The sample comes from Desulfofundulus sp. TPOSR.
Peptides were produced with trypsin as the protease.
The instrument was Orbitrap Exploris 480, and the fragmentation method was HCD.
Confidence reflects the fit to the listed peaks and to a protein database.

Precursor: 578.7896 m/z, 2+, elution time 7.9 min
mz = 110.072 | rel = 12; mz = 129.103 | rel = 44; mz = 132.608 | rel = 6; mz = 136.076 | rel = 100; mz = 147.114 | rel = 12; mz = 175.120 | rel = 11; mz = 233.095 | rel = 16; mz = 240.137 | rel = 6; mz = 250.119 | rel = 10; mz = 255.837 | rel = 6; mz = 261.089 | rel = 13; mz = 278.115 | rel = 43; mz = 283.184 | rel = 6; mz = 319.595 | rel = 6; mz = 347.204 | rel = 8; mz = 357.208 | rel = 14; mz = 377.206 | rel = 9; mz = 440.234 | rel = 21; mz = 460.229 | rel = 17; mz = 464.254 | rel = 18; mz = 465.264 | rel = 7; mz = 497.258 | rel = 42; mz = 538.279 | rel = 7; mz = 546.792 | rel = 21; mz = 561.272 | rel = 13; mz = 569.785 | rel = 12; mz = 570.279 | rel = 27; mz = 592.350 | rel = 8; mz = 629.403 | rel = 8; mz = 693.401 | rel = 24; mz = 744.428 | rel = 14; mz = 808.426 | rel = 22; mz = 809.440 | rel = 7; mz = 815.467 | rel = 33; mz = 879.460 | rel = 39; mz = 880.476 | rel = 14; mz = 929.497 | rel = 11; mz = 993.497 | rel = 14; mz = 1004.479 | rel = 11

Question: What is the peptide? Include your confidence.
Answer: YNADTKGM(ox)LK (confidence 99%)

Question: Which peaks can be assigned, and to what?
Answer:
147.114 → y1
464.254 → y4
592.350 → y5
693.401 → y6
347.204 → y6 2+
808.426 → y7
879.460 → y8
440.234 → y8 2+
993.497 → y9
497.258 → y9 2+
278.115 → b2
129.103 → y1-H2O
629.403 → y6-CH4SO
744.428 → y7-CH4SO
815.467 → y8-CH4SO
261.089 → b2-NH3
250.119 → a2
546.792 → parent-CH4SO 2+
569.785 → parent-H2O 2+
570.279 → parent-NH3 2+
136.076 → Imm-Y

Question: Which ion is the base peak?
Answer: Peak m/z 136.076 -> Imm-Y: the immonium ion of tyrosine.

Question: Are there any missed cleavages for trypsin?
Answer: 1 left uncut: after K6.

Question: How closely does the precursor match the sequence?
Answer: Theory gives m/z 578.7870; the error is then +4.5 ppm.

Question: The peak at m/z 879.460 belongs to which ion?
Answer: The ion observed at m/z 879.460 is y8. It represents the last 8 residues (ADTKGMLK), charge 1+.